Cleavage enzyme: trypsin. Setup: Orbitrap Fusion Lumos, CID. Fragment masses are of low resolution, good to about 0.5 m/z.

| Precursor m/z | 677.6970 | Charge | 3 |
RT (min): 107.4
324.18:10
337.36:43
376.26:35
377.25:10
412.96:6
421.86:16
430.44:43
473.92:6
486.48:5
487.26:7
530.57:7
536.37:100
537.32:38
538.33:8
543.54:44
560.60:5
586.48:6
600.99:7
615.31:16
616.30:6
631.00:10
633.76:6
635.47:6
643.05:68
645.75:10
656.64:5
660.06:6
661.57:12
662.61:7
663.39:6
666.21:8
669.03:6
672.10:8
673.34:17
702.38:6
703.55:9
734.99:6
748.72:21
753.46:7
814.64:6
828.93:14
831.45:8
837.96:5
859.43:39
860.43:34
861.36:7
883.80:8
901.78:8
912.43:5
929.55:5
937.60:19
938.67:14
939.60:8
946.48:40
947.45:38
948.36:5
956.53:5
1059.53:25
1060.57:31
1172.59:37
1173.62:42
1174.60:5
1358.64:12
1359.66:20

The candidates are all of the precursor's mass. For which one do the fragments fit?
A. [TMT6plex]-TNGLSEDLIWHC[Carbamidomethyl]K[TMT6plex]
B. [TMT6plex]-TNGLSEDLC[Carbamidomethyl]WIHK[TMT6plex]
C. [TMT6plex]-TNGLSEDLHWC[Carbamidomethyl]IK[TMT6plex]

Choose A, [TMT6plex]-TNGLSEDLIWHC[Carbamidomethyl]K[TMT6plex].

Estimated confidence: 99%
What each peak is:
y1 376.26
y2 536.37
y3 673.34
y3^2+ 337.36
y4 859.43
y4^2+ 430.44
y6^2+ 543.54
y7^2+ 600.99
b4 615.31
b5 702.38
b6 831.45
b7 946.48
b7^2+ 473.92
b8 1059.53
b9 1172.59
b10 1358.64
b11^2+ 748.72
y1 isotope 377.25
y2 isotope 537.32
b4 isotope 616.30